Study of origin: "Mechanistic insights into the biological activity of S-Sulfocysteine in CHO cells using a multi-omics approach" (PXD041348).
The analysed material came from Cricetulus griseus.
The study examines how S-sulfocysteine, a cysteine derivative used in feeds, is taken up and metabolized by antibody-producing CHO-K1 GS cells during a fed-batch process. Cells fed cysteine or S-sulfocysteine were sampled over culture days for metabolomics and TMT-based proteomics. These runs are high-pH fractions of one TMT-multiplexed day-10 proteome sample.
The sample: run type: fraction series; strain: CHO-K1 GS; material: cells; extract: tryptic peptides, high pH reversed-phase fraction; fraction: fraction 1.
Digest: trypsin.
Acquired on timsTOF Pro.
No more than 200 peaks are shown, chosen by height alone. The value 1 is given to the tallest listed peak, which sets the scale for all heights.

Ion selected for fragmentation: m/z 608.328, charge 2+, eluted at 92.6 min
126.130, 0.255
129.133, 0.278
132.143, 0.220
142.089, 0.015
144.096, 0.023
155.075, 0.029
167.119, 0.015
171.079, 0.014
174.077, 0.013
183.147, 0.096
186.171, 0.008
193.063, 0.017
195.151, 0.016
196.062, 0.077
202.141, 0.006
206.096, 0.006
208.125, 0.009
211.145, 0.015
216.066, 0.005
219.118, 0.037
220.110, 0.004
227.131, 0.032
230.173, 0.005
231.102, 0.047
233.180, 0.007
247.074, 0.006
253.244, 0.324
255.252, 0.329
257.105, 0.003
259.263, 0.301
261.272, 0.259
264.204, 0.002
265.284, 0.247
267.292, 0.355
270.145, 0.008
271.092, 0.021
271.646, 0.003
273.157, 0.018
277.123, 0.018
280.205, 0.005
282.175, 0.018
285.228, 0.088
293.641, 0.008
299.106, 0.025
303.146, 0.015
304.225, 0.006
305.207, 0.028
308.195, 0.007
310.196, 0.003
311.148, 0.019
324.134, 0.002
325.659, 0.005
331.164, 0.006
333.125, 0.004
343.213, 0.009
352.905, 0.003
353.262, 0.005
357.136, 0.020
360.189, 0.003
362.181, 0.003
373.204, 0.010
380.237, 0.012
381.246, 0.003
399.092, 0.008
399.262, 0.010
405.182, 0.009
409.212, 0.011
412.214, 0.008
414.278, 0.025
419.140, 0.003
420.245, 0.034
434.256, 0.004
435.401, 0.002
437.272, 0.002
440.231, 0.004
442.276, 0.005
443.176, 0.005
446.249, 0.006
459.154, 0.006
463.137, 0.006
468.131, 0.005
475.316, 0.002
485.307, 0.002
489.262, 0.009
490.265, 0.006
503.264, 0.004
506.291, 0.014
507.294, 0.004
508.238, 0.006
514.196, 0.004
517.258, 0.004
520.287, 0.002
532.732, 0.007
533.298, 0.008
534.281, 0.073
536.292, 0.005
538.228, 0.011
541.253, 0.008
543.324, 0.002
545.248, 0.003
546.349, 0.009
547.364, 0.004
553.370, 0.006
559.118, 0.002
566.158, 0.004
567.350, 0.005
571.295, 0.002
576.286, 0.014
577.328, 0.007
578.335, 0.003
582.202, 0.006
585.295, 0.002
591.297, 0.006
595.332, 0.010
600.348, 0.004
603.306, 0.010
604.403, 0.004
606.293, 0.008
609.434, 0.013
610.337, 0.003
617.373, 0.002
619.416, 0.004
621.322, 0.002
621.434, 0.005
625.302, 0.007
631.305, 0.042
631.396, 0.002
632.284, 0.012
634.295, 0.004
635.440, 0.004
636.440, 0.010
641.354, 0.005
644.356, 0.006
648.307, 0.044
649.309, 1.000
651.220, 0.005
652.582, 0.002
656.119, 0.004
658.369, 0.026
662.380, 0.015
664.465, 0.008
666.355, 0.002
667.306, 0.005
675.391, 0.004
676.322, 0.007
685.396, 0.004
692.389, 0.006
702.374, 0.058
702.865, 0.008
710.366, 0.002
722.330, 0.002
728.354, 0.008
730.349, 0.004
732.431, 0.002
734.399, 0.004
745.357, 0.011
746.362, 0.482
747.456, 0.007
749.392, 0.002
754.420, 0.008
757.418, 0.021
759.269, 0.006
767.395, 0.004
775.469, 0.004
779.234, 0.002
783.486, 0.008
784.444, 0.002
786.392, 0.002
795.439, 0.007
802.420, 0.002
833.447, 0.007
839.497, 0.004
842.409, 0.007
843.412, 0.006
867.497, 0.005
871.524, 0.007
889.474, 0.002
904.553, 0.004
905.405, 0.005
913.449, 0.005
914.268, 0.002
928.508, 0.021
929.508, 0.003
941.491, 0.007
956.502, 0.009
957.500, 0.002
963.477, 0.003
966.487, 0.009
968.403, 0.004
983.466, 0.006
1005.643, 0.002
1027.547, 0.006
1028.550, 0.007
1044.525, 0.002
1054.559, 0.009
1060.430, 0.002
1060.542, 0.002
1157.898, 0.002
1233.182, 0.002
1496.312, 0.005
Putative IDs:
- [TMTpro]-DNDPPIAVA (prob. 0.75)
Explained peaks: 126.13 tag reporter | 129.13 tag reporter | 132.14 tag reporter | 308.20 int. PPI | 420.25 b1 | 506.29 a2 | 507.29 a2 13C | 517.26 b2-NH3 | 534.28 b2 | 567.35 y6 | 621.32 a3 | 631.31 b3-H2O | 632.28 b3-NH3 | 649.31 b3 | 728.35 b4-H2O | 746.36 b4 | 928.51 a6 | 929.51 a6 13C | 956.50 b6 | 957.50 b6 13C | 1027.55 b7 | 1028.55 b7 13C